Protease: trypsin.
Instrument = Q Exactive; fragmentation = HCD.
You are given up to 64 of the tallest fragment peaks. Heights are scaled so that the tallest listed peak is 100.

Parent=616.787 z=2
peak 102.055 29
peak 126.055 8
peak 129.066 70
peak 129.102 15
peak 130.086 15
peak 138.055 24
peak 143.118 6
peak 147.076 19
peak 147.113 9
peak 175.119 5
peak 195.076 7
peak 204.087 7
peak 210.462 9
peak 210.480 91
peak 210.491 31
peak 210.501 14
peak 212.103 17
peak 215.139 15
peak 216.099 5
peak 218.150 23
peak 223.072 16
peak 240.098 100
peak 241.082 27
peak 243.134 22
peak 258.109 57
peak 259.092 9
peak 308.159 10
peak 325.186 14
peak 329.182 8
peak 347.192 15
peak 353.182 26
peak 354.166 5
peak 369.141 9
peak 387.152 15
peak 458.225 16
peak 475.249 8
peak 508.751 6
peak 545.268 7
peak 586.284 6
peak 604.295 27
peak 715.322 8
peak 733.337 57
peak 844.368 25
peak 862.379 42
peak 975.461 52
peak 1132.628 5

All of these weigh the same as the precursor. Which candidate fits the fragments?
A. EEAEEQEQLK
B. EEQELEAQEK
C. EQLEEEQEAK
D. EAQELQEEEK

Answer C: EQLEEEQEAK.

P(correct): 99%
Ion assignments: 102.055: a1+; 129.102: y1-H2O+; 130.086: y1-NH3+; 147.113: y1+; 215.139: internal-LE-CO; 218.150: y2+; 240.098: b2-H2O+; 241.082: b2-NH3+; 243.134: internal-LE; 258.109: b2+; 259.092: internal-EE; 329.182: y3-H2O+; 347.192: y3+; 353.182: b3-H2O+; 354.166: b3-NH3+; 369.141: internal-EEQ-H2O; 387.152: internal-EEQ; 458.225: y4-NH3+; 475.249: y4+; 586.284: y5-H2O+; 604.295: y5+; 715.322: y6-H2O+; 733.337: y6+; 844.368: y7-H2O+; 862.379: y7+; 975.461: y8+